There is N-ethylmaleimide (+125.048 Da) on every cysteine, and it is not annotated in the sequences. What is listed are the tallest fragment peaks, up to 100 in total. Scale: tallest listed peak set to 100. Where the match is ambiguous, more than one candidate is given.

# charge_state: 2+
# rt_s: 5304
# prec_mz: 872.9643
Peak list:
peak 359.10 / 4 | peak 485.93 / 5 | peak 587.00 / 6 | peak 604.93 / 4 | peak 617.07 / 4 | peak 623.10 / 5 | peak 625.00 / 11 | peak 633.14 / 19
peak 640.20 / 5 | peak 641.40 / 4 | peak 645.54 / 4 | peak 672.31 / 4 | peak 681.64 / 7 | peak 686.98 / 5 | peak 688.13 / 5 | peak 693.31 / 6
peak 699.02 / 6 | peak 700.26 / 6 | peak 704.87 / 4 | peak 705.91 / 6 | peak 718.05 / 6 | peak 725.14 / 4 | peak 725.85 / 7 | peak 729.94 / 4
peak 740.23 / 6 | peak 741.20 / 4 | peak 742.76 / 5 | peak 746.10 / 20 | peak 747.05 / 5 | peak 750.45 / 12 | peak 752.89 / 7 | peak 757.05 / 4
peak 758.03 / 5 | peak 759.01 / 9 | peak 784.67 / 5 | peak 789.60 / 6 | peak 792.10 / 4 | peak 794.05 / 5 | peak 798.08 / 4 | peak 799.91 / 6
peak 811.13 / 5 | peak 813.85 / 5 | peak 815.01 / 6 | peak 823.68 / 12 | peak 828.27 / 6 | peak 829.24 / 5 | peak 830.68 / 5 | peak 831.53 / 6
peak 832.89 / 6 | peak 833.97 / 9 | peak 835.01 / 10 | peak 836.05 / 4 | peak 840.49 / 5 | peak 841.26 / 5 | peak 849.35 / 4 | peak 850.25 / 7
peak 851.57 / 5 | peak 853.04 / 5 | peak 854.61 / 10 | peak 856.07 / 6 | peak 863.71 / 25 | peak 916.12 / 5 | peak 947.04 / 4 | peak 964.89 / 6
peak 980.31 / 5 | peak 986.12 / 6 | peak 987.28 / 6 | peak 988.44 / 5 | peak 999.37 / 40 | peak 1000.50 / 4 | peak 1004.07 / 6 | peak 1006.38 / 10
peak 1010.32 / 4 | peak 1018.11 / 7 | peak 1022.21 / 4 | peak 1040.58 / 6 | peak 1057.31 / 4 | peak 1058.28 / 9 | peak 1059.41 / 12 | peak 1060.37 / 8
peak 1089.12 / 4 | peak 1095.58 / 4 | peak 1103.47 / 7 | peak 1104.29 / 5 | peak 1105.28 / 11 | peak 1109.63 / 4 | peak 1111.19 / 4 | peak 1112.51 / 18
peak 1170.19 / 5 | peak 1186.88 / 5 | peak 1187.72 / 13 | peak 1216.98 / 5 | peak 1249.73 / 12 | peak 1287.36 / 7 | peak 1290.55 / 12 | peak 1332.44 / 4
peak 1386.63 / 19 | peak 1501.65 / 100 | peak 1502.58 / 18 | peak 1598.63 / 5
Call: (pyro)-QEAAIHISNLNLVDPK, 99%
PTMs: cyclisation to pyroglutamate on the N-terminus; Theoretical neutral mass: 1743.9155 Da; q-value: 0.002; Order not shown by the fragments: Q1-I5, S8-V13
Peak assignments:
y3+ 359.10
b6+ 633.14
b7+ 746.10
b7+ isotope 747.05
parent-H2O++ 863.71
y9+ 999.37
y9+ isotope 1000.50
y10+ 1112.51
y11+ 1249.73
b13+ 1386.63
b14+ 1501.65
b14+ isotope 1502.58
b15+ 1598.63

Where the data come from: Enzymatic digestion was performed using trypsin. MS instrument: Orbitrap Fusion Lumos | fragmentation: CID. The fragment scans are low resolution (about ±0.5 m/z).